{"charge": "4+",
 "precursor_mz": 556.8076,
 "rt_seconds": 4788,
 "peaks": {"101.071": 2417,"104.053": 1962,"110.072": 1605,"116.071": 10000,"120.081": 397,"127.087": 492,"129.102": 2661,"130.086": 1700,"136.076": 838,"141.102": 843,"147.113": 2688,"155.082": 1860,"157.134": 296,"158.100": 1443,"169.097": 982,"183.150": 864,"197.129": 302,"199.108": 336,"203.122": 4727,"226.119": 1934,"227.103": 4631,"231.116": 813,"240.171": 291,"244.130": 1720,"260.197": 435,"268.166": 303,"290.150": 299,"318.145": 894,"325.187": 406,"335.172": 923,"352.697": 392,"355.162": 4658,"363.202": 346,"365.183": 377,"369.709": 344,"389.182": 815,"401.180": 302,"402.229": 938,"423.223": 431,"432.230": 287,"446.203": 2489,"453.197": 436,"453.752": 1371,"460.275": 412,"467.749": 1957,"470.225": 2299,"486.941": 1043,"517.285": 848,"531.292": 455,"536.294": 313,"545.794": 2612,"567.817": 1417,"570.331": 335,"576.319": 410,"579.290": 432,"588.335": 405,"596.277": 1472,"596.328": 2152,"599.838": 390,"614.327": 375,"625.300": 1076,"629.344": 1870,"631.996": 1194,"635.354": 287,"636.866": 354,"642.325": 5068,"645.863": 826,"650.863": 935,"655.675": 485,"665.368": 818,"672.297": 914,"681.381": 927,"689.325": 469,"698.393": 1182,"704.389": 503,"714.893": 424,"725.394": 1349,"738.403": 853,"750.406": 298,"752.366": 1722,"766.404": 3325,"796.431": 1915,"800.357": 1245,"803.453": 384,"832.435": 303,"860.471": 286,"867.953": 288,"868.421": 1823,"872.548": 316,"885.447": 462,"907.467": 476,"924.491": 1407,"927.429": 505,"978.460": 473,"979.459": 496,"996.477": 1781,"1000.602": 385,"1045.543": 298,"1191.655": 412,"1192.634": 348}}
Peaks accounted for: 147.11 y1 | 260.20 y2 | 460.28 y4 | 588.34 y5 | 725.39 y6 | 363.20 y6^2 | 796.43 y7 | 924.49 y8 | 567.82 y10^2 | 1191.66 y11 | 596.33 y11^2 | 645.86 y12^2 | 681.38 y13^2 | 486.94 y14^3 | 665.37 y18^3 | 698.39 y19^3 | 231.12 b2 | 629.34 b5 | 766.40 b6 | 432.23 b7^2 | 467.75 b8^2 | 517.29 b9^2 | 545.79 b10^2 | 650.86 b12^2 | 714.89 b13^2 | 750.41 b14^2 | 632.00 b17^3 | 655.68 b18^3 | 129.10 y1-H2O | 130.09 y1-NH3 | 570.33 y5-H2O | 907.47 y8-NH3 | 423.22 b7-H2O^2 | 203.12 a2 | 738.40 a6 | 268.17 int PAV | 325.19 int PAVG | 536.29 int ELRH | 101.07 immonium Q | 104.05 immonium M | 110.07 immonium H
Best candidate: MVELRHPAVGPIQAHQEALK (firm, 99%)
PTMs: none; Precursor mass error: +3.0 ppm; Share of listed intensity explained: 43%; Observed mass: 2223.201 Da; Residues the ladder does not order: E3-R5, P11-I12

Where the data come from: Sample source (organism): Homo sapiens. Conditions of this sample: material: stimulated saliva; extract: LysC and trypsin digest; method: nano-LC C18 reversed phase, Q Exactive HF, top12 DDA HCD. Digestion enzyme: trypsin. Peptides were fragmented with HCD.